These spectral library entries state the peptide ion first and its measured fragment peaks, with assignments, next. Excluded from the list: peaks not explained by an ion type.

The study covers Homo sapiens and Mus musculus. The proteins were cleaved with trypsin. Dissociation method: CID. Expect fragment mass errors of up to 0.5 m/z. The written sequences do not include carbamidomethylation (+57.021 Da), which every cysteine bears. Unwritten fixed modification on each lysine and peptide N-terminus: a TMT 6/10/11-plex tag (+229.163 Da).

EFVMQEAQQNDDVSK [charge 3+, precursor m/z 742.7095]
<peaks>
mz: 376.22, int: 37 [y1]
mz: 463.18, int: 69 [y2]
mz: 464.14, int: 15 [y2+i]
mz: 532.81, int: 13 [b7^2]
mz: 605.26, int: 14 [b3]
mz: 661.11, int: 15 [b9^2]
mz: 677.22, int: 11 [y4]
mz: 833.26, int: 12 [b12^2]
mz: 882.82, int: 100 [b13^2]
mz: 906.35, int: 12 [y6]
mz: 1064.56, int: 18 [b7]
mz: 1192.45, int: 14 [b8]
</peaks>
Conf.: secure